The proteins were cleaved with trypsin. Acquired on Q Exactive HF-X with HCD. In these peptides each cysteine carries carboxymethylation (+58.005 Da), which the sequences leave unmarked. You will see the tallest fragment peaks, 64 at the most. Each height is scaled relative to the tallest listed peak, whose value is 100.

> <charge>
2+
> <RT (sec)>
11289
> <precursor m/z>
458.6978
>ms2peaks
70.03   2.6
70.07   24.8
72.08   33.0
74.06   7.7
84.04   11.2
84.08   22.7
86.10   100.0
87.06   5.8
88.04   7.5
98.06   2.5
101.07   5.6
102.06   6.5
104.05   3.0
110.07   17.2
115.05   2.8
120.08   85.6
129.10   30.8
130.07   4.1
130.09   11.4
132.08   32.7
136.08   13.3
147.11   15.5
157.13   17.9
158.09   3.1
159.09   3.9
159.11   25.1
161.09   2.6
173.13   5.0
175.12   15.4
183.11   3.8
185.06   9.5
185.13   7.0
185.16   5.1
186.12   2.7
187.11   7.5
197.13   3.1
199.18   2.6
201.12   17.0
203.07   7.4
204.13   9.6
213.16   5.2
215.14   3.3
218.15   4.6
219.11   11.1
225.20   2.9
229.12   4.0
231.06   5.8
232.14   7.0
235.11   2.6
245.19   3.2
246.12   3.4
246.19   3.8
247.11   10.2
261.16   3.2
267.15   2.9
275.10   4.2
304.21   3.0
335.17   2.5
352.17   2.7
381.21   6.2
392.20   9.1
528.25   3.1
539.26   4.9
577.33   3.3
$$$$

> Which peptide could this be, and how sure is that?
DDFFGMGK (99%)

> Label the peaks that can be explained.
147.11 = y1, 204.13 = y2, 335.17 = y3, 392.20 = y4, 539.26 = y5, 231.06 = b2, 129.10 = y1-H2O, 130.09 = y1-NH3, 186.12 = y2-H2O, 187.11 = y2-NH3, 88.04 = a1, 203.07 = a2, 352.17 = int FFG, 84.08 = K-NH3 immonium, 104.05 = M immonium, 120.08 = F immonium

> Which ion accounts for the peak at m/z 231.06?
mz=231.06; ion=b2; description=the first 2 residues (DD), charge 1+

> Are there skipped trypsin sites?
Missed sites: 0.

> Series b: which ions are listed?
b2.